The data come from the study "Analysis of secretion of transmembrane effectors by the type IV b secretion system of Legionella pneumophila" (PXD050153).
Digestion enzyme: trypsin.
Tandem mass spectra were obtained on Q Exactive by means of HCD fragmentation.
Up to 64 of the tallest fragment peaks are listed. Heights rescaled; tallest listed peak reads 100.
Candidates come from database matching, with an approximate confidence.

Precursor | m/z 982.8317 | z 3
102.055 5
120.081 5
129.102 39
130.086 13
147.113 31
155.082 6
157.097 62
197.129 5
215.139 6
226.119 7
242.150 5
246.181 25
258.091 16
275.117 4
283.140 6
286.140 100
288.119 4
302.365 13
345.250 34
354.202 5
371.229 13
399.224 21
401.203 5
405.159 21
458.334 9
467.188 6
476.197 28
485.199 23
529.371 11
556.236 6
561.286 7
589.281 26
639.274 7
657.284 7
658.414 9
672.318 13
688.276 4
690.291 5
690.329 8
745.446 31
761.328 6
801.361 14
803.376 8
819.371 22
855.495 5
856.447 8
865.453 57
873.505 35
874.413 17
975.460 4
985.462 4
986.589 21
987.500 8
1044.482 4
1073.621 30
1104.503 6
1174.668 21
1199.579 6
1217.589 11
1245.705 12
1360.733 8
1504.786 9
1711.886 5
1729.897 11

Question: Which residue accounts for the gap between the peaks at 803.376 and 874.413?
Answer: The peaks are 71.037 apart, matching alanine (A) with residue mass 71.037.

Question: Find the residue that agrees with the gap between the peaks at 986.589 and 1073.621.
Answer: Delta = 87.032; match: serine (S) (residue mass 87.032).

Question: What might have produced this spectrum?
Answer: GVEIPC[Carbamidomethyl]FALTEPGAGSDATSIQSEAIVVK
Estimated probability: 0.99

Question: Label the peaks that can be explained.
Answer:
* 102.055 = immonium E
* 120.081 = immonium F
* 129.102 = a2
* 130.086 = y1-NH3
* 147.113 = y1
* 155.082 = PG internal
* 157.097 = b2
* 197.129 = LT-H2O internal
* 215.139 = LT internal
* 226.119 = PGA internal
* 242.150 = IQ internal
* 246.181 = y2
* 258.091 = PC[Carbamidomethyl] internal
* 283.140 = PGAG internal
* 286.140 = b3
* 288.119 = DAT internal
* 345.250 = y3
* 371.229 = a4
* 399.224 = b4
* 401.203 = SEAI internal
* 405.159 = PC[Carbamidomethyl]F internal
* 458.334 = y4
* 476.197 = PC[Carbamidomethyl]FA internal
* 485.199 = PGAGSD internal
* 529.371 = y5
* 589.281 = PC[Carbamidomethyl]FAL internal
* 658.414 = y6
* 690.329 = PC[Carbamidomethyl]FALT internal
* 745.446 = y7
* 803.376 = b7
* 855.495 = y8-H2O
* 856.447 = y18-H2O(2+)
* 865.453 = y18(2+)
* 873.505 = y8
* 874.413 = b8
* 986.589 = y9
* 987.500 = b9
* 1073.621 = y10
* 1174.668 = y11
* 1199.579 = b11-H2O
* 1217.589 = b11
* 1245.705 = y12
* 1360.733 = y13
* 1504.786 = y15
* 1711.886 = y18-H2O
* 1729.897 = y18

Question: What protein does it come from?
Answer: Acyl-coenzyme A dehydrogenase (C3928_02155, A0A2S6F714), residues 233 to 261 (not unique: other genes encoding it, 4).